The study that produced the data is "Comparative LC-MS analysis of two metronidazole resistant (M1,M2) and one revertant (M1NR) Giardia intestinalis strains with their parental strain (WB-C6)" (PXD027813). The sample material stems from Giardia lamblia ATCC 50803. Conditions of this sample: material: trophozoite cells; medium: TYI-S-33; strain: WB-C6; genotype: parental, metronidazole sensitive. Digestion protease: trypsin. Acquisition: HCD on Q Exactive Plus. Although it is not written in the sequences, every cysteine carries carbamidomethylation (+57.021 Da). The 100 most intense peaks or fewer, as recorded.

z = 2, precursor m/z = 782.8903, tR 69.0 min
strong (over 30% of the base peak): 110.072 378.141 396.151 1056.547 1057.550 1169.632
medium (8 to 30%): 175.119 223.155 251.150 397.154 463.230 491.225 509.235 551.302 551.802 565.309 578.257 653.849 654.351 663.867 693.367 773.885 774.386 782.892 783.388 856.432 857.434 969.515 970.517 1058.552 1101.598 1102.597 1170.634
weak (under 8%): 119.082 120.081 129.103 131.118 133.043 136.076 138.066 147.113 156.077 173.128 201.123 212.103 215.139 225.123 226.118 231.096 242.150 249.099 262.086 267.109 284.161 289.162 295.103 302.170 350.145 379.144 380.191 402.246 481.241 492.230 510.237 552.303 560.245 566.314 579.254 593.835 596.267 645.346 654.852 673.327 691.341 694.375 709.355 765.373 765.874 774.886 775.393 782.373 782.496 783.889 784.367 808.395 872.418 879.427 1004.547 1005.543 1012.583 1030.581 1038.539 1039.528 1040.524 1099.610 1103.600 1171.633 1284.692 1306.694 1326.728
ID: EEHISLYQYLNR - 99%
Mods: none
Elemental formula: C70H105N19O22
Calculated monoisotopic mass: 1563.7682 Da
Precursor mass error: -1.3 ppm
Matched intensity: 79%
Bond coverage: 10 of 11
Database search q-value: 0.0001
Protein: phosphopyruvate hydratase (GL50803_0011118, E2RTS6)
Location: 129-140
Observed mass: 1563.766 Da
What each peak is: 110.072 is Imm-H, 136.076 is Imm-Y, 173.128 is int(IS-CO), 175.119 is y1, 201.123 is int(IS), 223.155 is int(HI-CO), 231.096 is a2, 249.099 is int(EH-H2O), 251.150 is int(HI), 267.109 is int(EH), 289.162 is y2, 378.141 is b3-H2O, 379.144 is b3-H2O iso1, 380.191 is int(EHI), 396.151 is b3, 397.154 is b3 iso1, 402.246 is y3, 481.241 is a4, 491.225 is b4-H2O, 492.230 is b4-H2O iso1, 509.235 is b4, 510.237 is b4 iso1, 565.309 is y4, 566.314 is y4 iso1, 578.257 is b5-H2O, 596.267 is b5, 653.849 is y10++, 654.351 is y10++ iso1, 654.852 is y10++ iso2, 691.341 is b6-H2O, 693.367 is y5, 694.375 is y5 iso1, 709.355 is b6, 773.885 is p-H2O++, 774.386 is p-H2O++ iso1, 774.886 is p-H2O++ iso2, 775.393 is p-H2O++ iso3, 782.892 is p++, 783.388 is p++ iso1, 783.889 is p++ iso2, 856.432 is y6, 857.434 is y6 iso1, 872.418 is b7, 969.515 is y7, 970.517 is y7 iso1, 1038.539 is y8-H2O, 1039.528 is y8-NH3, 1040.524 is y8-NH3 iso1, 1056.547 is y8, 1057.550 is y8 iso1, 1058.552 is y8 iso2, 1169.632 is y9, 1170.634 is y9 iso1, 1171.633 is y9 iso2, 1306.694 is y10